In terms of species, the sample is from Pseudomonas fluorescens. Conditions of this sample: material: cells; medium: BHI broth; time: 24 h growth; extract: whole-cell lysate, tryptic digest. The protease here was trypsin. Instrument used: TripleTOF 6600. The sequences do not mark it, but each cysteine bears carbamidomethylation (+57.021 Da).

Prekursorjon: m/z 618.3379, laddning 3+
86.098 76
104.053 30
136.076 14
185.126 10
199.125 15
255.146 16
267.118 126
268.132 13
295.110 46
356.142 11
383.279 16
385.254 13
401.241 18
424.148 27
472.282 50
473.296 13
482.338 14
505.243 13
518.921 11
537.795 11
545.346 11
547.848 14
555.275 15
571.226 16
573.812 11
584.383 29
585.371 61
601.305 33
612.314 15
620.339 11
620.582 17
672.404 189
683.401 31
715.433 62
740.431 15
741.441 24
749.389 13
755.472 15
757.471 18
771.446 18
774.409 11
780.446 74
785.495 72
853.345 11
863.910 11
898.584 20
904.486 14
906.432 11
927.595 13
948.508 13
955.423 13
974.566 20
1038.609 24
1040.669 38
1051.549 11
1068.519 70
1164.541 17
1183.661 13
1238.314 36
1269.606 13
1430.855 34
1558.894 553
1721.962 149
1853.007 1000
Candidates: {"MYEFLDRLLSISLPR": "99%"}
PTMs: none | Formula: C85H137N21O23S | Matched intensity: 78% | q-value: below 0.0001 | Source protein: Large ribosomal subunit protein uL5 (rplE, Q3K600) | Location: 96-110 | Protein's organism: Pseudomonas fluorescens | Precursor neutral mass: 1851.992 Da | Stretches of unproven order: L5-R7, L13-R15
Peaks accounted for: 86.098 -> Imm-L/I, 104.053 -> Imm-M, 136.076 -> Imm-Y, 255.146 -> y2-NH3, 267.118 -> a2, 295.110 -> b2, 383.279 -> internal RLL, 385.254 -> y3, 401.241 -> internal LSIS, 424.148 -> b3, 472.282 -> y4, 571.226 -> b4, 585.371 -> y5, 672.404 -> y6, 715.433 -> y12²⁺, 771.446 -> y13-NH3²⁺, 785.495 -> y7, 898.584 -> y8, 955.423 -> b7, 1068.519 -> b8, 1558.894 -> y13, 1721.962 -> y14, 1853.007 -> parent